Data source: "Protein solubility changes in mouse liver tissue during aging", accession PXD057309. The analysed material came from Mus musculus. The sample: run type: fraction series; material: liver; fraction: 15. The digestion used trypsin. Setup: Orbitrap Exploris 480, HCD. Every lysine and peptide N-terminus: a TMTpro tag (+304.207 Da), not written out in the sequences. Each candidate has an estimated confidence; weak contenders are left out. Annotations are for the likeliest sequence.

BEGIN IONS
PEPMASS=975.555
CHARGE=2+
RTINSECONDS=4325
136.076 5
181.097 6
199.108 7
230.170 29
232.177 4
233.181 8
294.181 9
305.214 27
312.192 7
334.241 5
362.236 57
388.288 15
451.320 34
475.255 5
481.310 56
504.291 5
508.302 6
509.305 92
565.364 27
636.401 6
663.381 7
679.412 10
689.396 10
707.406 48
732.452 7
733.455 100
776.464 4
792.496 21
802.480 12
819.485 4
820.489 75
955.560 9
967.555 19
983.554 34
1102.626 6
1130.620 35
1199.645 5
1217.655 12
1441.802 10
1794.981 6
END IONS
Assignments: 451.320 -> y1+ +K, 565.364 -> y2+ +N, 636.401 -> y3+ +A, 733.455 -> y4+ +P, 967.555 -> y6+ +FS, 1441.802 -> y10+, 362.236 -> b1+ +G, 509.305 -> b2+ +F, 707.406 -> b4+ +PT, 820.489 -> b5+ +I, 983.554 -> b6+ +Y, 1130.620 -> b7+ +F, 1217.655 -> b8+ +S, 689.396 -> b4-H2O+, 802.480 -> b5-H2O+, 1199.645 -> b8-H2O+, 334.241 -> a1+, 481.310 -> a2+, 679.412 -> a4+, 792.496 -> a5+, 955.560 -> a6+, 1102.626 -> a7+, 181.097 -> internal-PT-H2O, 199.108 -> internal-PT, 294.181 -> internal-PTI-H2O, 312.192 -> internal-PTI, 475.255 -> internal-PTIY, 136.076 -> immonium Y, 305.214 -> intact tag
Top candidate: GFPTIYFSPANK (prob. 99%)
PTMs: only the fixed ones | Matched intensity: 89% | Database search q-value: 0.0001 | Protein match: Protein disulfide-isomerase A3 (Pdia3, P27773) | Protein's organism: Mus musculus | Observed mass: 1949.095 Da